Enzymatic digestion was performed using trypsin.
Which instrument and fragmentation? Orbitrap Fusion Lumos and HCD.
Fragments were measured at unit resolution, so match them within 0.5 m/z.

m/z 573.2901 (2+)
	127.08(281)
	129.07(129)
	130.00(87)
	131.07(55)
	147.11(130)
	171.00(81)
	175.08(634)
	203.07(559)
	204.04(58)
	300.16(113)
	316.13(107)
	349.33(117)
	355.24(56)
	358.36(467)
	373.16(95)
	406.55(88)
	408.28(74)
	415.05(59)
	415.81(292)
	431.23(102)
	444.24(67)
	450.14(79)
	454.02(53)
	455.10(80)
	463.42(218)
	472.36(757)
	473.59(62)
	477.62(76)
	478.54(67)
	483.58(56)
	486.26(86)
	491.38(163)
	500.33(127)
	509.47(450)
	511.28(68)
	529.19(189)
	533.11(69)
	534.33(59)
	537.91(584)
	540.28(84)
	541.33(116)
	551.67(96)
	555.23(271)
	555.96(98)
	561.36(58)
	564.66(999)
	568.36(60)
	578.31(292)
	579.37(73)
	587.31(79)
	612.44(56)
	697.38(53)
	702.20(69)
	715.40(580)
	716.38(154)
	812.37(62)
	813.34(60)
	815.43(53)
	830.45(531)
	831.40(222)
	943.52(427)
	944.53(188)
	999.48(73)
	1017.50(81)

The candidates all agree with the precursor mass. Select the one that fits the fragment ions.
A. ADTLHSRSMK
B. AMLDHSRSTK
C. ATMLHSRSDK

B - AMLDHSRSTK. The b and y ion matches total 5 for A, 18 for B and 5 for C.

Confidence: very high, 99%
Annotated peaks: 129.07 = y1-H2O, 147.11 = y1, 175.08 = a2, 203.07 = b2, 316.13 = b3, 349.33 = y6-H2O++, 358.36 = y6++, 415.81 = y7++, 431.23 = b4, 463.42 = y8-H2O++, 472.36 = y8++, 491.38 = y4, 500.33 = b9++, 537.91 = y9++, 540.28 = a5, 561.36 = y5-NH3, 564.66 = p-H2O++, 568.36 = b5, 578.31 = y5, 579.37 = y5 13C, 697.38 = y6-H2O, 715.40 = y6, 716.38 = y6 13C, 812.37 = y7-H2O, 830.45 = y7, 831.40 = y7 13C, 943.52 = y8, 944.53 = y8 13C, 999.48 = b9